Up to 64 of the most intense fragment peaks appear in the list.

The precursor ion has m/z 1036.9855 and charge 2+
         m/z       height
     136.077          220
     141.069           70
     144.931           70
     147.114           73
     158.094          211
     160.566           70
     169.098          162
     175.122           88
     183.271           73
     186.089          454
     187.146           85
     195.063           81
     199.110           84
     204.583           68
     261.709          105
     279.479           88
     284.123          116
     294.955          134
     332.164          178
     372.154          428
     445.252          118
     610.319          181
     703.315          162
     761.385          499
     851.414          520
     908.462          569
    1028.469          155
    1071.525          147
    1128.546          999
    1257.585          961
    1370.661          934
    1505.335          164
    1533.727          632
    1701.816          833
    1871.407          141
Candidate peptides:
1) NAADPAYLEGYFSEEQLR (prob. 0.99)
Modified residues: none
Formula: C92H133N23O32
Calculated mass: 2071.9487 Da
Bonds covered: 10 of 17
Source protein: Breast cancer type 2 susceptibility protein (BRCA2, P51587)
Residues: 2910-2927
Protein's organism: Homo sapiens
Observed mass: 2071.956 Da
Residues the ladder does not order: N1-A2, A3-D4, P5-A6, S13-L17
Annotation:
175.122 y1+
761.385 y6+
908.462 y7+
1071.525 y8+
1128.546 y9+
1257.585 y10+
1370.661 y11+
1533.727 y12+
1701.816 y14+
851.414 y14++
186.089 b2+
372.154 b4+
703.315 b7+
158.094 a2+
1028.469 precursor-NH3++
169.098 internal PA
332.164 internal PAY
445.252 internal PAYL
136.077 Y immonium

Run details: The sample derives from Homo sapiens. Digestion of the proteins employed trypsin. Fragmentation by HCD.